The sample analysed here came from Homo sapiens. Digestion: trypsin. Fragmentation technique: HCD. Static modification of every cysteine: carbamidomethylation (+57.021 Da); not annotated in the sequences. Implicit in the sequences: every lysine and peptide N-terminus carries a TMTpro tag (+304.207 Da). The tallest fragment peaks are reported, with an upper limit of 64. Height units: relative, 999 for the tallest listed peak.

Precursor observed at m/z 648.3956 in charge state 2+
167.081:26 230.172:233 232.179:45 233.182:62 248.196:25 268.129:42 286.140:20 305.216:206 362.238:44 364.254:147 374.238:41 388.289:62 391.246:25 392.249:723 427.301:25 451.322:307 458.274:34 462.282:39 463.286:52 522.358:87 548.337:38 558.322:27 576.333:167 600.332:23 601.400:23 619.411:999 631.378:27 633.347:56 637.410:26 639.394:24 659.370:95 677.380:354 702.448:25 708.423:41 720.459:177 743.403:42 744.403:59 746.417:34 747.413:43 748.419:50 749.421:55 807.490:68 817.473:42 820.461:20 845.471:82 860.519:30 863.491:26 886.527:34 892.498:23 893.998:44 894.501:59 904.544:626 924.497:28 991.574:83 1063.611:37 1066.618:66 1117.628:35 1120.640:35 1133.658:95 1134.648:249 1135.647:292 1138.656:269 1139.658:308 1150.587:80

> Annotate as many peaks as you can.
451.322 y1 | 522.358 y2 | 619.411 y3 | 720.459 y4 | 807.490 y5 | 904.544 y6 | 392.249 b1 | 576.333 b3 | 677.380 b4 | 845.471 b6 | 601.400 y3-H2O | 702.448 y4-H2O | 886.527 y6-H2O | 558.322 b3-H2O | 659.370 b4-H2O | 364.254 a1 | 548.337 a3 | 817.473 a6 | 639.394 parent-H2O(2+) | 268.129 int PST-H2O | 286.140 int PST | 305.216 intact tag

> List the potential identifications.
SPSTPAK (confidence 0.99)

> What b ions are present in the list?
b1, b3, b4 and b6.

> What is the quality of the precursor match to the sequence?
That is an error of +1.9 ppm, since the calculated m/z is 648.3944.

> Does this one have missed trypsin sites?
The peptide contains none.

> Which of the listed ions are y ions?
y1, y2, y3, y4, y5 and y6.